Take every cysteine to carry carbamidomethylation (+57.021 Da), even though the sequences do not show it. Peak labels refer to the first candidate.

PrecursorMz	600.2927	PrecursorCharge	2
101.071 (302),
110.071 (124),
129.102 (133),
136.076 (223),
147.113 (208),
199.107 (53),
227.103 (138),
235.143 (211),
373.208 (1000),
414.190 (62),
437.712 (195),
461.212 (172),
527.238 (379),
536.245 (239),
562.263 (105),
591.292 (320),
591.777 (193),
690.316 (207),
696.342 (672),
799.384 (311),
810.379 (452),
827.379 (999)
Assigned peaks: 147.113 is y1, 373.208 is y3, 562.263 is b4, 690.316 is b5, 827.379 is b6, 414.190 is b6 2+, 527.238 is b8 2+, 129.102 is y1-H2O, 799.384 is a6, 591.292 is prec-H2O 2+, 591.777 is prec-NH3 2+, 199.107 is internal PE-CO, 227.103 is internal PE, 101.071 is imm. Q, 110.071 is imm. H
Sequences that fit:
* RFEEQHPEK | 0.95
Mods: none
Chemical formula: C52H78N16O17
Bonds covered: 4 of 8
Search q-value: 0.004
Source protein: Beta-ketoacyl-acyl-carrier-protein synthase I (PP_4379, Q88ES4)
Location: 250-258
Measured neutral mass: 1198.571 Da
Residues whose order the peaks leave open: R1-E4, P7-E8

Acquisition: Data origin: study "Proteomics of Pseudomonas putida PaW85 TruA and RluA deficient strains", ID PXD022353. The material is from Pseudomonas putida KT2440. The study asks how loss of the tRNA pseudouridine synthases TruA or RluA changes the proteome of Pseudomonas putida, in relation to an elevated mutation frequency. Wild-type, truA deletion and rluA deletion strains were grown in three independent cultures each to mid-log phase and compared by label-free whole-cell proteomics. Sample details: strain: PaW85 (KT2440 isogenic); material: whole cells; genotype: rluA deletion; medium: M9 glucose + casamino acids; time: mid-log phase. Protease used: trypsin. Instrument | LTQ Orbitrap XL.